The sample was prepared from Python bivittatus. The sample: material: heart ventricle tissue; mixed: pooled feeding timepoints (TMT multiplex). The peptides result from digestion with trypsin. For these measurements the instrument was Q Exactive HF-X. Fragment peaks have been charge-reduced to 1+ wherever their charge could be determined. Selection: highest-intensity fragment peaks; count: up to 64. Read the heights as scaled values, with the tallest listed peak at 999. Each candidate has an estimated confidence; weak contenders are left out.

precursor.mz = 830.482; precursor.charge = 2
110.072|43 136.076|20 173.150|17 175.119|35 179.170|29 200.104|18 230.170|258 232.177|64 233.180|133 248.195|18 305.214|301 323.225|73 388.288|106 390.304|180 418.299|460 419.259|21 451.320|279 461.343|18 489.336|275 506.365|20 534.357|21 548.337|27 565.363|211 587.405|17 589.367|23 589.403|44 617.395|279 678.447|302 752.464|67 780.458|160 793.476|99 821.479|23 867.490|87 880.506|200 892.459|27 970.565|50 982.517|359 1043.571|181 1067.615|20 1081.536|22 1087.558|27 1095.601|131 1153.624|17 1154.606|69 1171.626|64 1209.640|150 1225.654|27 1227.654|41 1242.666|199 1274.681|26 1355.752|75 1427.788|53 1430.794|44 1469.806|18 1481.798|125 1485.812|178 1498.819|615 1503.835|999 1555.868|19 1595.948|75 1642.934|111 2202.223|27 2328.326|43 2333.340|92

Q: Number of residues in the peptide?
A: 9 amino acid residues.

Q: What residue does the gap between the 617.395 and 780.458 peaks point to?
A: They sit 163.063 apart, and that matches tyrosine (Y) (residue mass 163.063).

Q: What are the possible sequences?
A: (+304.21)-LAQYSDLNK(+304.21)
Conf.: 0.99

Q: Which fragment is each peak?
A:
418.299 b1
982.517 b6
678.447 y3
305.214 tag ion
451.320 y1
617.395 b3
489.336 b2
565.363 y2
880.506 y5
1242.666 y8
1043.571 y6
390.304 a1
780.458 b4
1209.640 b8
1095.601 b7
793.476 y4
867.490 b5
1154.606 y7-17
752.464 a4
1171.626 y7
589.403 a3
548.337 y2-17
821.479 p-18^2
136.076 Y immonium
200.104 AQ internal
461.343 a2
1153.624 y7-18

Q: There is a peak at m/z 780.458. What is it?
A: For m/z 780.458, the assignment is b4: the first 4 residues (LAQY), charge 1+.